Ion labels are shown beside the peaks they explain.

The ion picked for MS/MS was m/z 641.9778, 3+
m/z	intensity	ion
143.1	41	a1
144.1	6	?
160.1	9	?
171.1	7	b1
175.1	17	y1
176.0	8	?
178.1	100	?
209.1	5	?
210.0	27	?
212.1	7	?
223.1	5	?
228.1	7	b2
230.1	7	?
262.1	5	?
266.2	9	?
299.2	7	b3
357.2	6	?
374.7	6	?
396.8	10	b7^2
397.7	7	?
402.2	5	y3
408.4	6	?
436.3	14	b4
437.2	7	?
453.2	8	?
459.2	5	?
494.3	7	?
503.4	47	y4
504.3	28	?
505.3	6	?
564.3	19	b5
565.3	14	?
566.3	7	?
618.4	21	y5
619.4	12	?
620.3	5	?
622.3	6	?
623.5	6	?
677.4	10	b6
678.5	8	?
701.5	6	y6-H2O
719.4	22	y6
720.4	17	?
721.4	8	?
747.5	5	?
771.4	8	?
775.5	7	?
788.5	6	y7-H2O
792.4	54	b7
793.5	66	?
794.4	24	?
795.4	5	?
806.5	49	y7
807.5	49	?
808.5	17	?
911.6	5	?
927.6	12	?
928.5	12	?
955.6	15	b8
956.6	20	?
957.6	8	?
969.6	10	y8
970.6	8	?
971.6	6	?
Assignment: (+57.02)-LGAHQLDYYSTDTQVR
Probability: 0.80
Competing matches: LGAH(+57.02)QLDYYSTDTQVR - 0.05
Same sequence; the site is what is uncertain.

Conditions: The digestion used trypsin. The fragments were produced by HCD. The fragment scans are low resolution (about ±0.5 m/z).